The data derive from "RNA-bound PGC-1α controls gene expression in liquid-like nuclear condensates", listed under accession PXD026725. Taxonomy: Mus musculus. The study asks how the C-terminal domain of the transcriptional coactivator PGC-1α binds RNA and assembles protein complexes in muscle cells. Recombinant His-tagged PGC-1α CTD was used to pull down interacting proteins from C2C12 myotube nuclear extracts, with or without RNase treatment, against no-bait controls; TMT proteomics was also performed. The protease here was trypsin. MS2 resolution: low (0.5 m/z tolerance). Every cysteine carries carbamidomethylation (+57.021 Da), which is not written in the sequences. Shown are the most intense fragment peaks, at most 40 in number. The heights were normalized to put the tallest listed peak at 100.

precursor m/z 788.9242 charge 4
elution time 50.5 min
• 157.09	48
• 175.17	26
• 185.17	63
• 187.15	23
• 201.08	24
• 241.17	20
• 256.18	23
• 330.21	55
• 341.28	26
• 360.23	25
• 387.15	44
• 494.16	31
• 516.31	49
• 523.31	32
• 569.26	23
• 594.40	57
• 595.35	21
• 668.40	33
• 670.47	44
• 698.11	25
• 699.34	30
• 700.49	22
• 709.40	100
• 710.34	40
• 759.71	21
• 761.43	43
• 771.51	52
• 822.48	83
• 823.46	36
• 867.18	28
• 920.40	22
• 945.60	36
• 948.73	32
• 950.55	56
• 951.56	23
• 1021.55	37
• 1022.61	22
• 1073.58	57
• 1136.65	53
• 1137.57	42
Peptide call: LAAAALKPSATFDPGSGQQPTPTKFPQAQVK
Match confidence: 90%
Elemental formula: C142H226N38O43 | Monoisotopic mass: 3151.6666 Da | Share of listed intensity explained: 16% | Bond coverage: 5 of 30 | From protein: Zinc finger protein castor homolog 1 (Casz1, Q9CWL2) | Protein's organism: Mus musculus
Annotated peaks: 670.47 is y(6); 945.60 is y(8); 948.73 is y(18)^2+; 185.17 is b(2); 256.18 is b(3); 157.09 is a(2)